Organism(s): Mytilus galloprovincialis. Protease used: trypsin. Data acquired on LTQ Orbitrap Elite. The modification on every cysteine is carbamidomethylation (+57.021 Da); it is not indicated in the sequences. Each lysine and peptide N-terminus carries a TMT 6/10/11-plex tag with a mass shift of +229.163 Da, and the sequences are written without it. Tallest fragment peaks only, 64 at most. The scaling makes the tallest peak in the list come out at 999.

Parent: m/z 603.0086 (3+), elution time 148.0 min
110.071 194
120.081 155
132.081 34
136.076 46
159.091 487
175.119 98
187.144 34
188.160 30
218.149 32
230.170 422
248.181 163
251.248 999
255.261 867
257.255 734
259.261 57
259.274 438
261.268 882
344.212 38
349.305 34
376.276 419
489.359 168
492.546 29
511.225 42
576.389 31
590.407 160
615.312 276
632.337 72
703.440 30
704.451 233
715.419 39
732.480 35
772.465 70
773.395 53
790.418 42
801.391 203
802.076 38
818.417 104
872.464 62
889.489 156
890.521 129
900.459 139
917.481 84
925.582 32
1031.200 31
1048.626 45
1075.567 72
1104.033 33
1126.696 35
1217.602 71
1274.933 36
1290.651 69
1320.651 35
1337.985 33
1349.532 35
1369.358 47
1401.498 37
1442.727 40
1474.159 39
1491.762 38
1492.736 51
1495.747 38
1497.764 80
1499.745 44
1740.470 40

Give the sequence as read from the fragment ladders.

The precursor is at m/z 603.0086, its charge is 3+, and its neutral mass is 1806.004 Da.

y ions, from the C-terminus, starting at water plus a proton (19.018):
y1 376.276: +357.258 = K(+229.16)
y2 489.359: +113.083 = L/I
y3 590.407: +101.048 = T
y4 704.451: +114.044 = N
y5 890.521: +186.070 = W
Beyond the last y ion, up to the whole peptide (MH+): 916.49 = a gap of unknown composition

In the b series, reading runs from the N-terminus and begins at a proton (1.007):
b? 632.337: +631.330 = a gap of unknown composition
b? 818.417: +186.080 = W
b? 917.481: +99.064 = V
b? 1217.602: +300.121 = a gap, perhaps H + Y, or N + W
Step from the final b ion to the whole peptide (MH+ - H2O): 571.40 = a gap of unknown composition

Sequence with mass gaps: [631.330]WVWNTLK. Any L could be I.

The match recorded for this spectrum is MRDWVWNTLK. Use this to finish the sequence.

631.330: [TMT6plex]-MRD, 631.331 by calculation
Calculated mass 1806.002 Da; observed 1806.004 Da.

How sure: confident
Assigned peaks: immonium W (159.09); whole tag (230.17); y1 (376.28); b3-NH3 (615.31); y4 (704.45); b4-NH3 (801.39); y2 (489.36); y3 (590.41); a5 (889.49); b5-NH3 (900.46); y5 (890.52); b4 (818.42); b5 (917.48); b3 (632.34); b7 (1217.60); a4 (790.42); y4-NH3²⁺ (344.21)